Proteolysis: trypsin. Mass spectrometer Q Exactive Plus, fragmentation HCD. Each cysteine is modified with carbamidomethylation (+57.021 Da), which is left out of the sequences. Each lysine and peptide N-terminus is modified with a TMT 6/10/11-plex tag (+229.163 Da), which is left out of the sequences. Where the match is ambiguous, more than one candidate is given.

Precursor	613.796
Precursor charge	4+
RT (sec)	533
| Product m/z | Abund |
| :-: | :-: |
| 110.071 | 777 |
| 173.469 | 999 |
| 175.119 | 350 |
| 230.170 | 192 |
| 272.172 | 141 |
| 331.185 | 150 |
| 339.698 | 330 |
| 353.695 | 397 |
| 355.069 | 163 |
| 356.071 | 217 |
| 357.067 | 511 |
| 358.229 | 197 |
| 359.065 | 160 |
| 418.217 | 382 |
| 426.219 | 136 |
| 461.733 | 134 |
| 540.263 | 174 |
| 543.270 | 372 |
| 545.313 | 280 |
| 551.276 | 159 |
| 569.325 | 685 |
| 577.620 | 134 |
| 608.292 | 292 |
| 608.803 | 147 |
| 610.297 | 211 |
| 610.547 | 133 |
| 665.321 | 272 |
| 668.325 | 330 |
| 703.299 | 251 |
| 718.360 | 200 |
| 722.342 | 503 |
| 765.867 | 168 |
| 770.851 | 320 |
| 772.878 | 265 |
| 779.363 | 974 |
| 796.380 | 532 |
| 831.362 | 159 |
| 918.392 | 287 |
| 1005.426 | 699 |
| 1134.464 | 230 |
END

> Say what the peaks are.
* 110.071 = immonium H
* 175.119 = y1
* 230.170 = cleaved tag
* 426.219 = y3
* 540.263 = y4
* 545.313 = b3
* 551.276 = b8^2
* 665.321 = b10^2
* 668.325 = y5
* 722.342 = b11^2
* 770.851 = b12-NH3^2
* 779.363 = b12^2
* 796.380 = y6

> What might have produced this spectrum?
SLDGDRNNNNNNVQQNHNR
Confidence: 99%
Alternatives: -

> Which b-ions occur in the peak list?
b3, b8, b10, b11 and b12.

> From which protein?
J domain-containing protein (CTHT_0070140, G0SHI5, Chaetomium thermophilum), residues 253 to 271.

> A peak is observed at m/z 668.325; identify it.
The peak at m/z 668.325 is assigned to y5, which represents the last 5 residues (QNHNR), charge 1+.